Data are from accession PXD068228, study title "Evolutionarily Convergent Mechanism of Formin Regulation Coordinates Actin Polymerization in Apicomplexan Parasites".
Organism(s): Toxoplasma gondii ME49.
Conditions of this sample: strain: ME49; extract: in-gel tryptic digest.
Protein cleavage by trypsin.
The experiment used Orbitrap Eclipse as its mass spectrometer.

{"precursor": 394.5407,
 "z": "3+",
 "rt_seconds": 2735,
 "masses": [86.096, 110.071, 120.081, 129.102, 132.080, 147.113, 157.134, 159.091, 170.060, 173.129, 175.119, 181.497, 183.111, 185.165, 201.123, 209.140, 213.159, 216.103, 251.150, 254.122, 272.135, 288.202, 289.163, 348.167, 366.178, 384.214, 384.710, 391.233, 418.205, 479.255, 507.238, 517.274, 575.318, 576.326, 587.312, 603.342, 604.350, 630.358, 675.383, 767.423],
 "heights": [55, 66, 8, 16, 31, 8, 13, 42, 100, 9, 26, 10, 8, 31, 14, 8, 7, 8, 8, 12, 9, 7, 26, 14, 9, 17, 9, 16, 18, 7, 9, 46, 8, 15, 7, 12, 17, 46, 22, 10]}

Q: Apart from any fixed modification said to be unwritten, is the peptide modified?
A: Negative.

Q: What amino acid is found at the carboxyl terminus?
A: R, arginine.

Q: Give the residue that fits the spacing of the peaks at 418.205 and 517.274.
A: The residue matching the gap of 99.069 is valine (V), residue mass 99.068.

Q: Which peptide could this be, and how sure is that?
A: WEVHLVENR
Confidence in the match: 99%

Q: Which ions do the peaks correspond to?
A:
110.071 → imm(H)
86.096 → imm(L/I)
517.274 → y4
630.358 → y5
159.091 → imm(W)
185.165 → int LV-CO
175.119 → y1
289.163 → y2
418.205 → y3
384.214 → y6 2+
348.167 → int EVH-H2O
767.423 → y6
272.135 → y2-NH3
366.178 → int EVH
251.150 → int HL
213.159 → int LV

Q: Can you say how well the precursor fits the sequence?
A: The calculated m/z is 394.5402, so the error is +1.2 ppm.

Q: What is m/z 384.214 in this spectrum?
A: m/z: 384.214 | Ion: y6 2+ | Description: the last 6 residues (HLVENR), charge 2+